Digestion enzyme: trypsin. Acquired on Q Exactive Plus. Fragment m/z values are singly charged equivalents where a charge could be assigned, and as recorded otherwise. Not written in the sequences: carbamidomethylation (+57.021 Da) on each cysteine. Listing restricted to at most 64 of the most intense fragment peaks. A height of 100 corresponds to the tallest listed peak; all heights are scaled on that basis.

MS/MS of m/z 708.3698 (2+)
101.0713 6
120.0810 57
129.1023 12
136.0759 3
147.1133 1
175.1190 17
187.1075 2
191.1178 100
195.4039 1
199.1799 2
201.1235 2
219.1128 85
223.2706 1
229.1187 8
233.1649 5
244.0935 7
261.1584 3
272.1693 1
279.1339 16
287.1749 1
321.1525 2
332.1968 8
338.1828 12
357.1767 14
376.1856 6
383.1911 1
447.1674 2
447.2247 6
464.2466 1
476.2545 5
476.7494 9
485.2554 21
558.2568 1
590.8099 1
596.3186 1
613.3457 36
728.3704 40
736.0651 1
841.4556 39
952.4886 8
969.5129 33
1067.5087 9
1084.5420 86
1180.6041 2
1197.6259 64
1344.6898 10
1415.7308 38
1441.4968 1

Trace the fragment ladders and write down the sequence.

The uncharged mass of the precursor at m/z 708.3698 (2+) is 1414.725 Da.

For the y series, read from the C-terminus and start from water plus a proton (19.018):
y1 175.1190: +156.1012 = R
y2 338.1828: +163.0638 = Y
y3 485.2554: +147.0726 = F
y4 613.3457: +128.0903 = K
y5 728.3704: +115.0247 = D
y6 841.4556: +113.0852 = L/I
y7 969.5129: +128.0573 = Q
y8 1084.5420: +115.0291 = D
y9 1197.6259: +113.0839 = L/I
y10 1344.6898: +147.0639 = F
From: last y ion; to: whole peptide (MH+); difference: 71.04 = A

Reading the b ions from the N-terminus, with a proton (1.007) as the start:
b2 219.1128: +218.1055 = a mass that would fit A + F
b3 332.1968: +113.0840 = L/I
b4 447.2247: +115.0279 = D

So the match is AFLDQLDKFYR, and its mass works out to 1414.725 Da. The steps do not tell L from I, so the letters chosen there are not shown by the ladders.

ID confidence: 99%
Peak assignments: 175.1190: y(1); 338.1828: y(2); 485.2554: y(3); 613.3457: y(4); 728.3704: y(5); 841.4556: y(6); 969.5129: y(7); 1084.5420: y(8); 1197.6259: y(9); 1344.6898: y(10); 219.1128: b(2); 332.1968: b(3); 447.2247: b(4); 321.1525: y(2)-NH3; 596.3186: y(4)-NH3; 952.4886: y(7)-NH3; 476.2545: y(7)-H2O²⁺; 476.7494: y(7)-NH3²⁺; 1067.5087: y(8)-NH3; 1180.6041: y(9)-NH3; 558.2568: b(5)-NH3; 191.1178: a(2); 1415.7308: precursor; 201.1235: LD-CO internal; 229.1187: LD internal; 233.1649: FL-CO internal; 244.0935: DQ internal; 261.1584: FL internal; 357.1767: LDQ internal; 376.1856: FLD internal; 101.0713: immonium Q; 120.0810: immonium F; 136.0759: immonium Y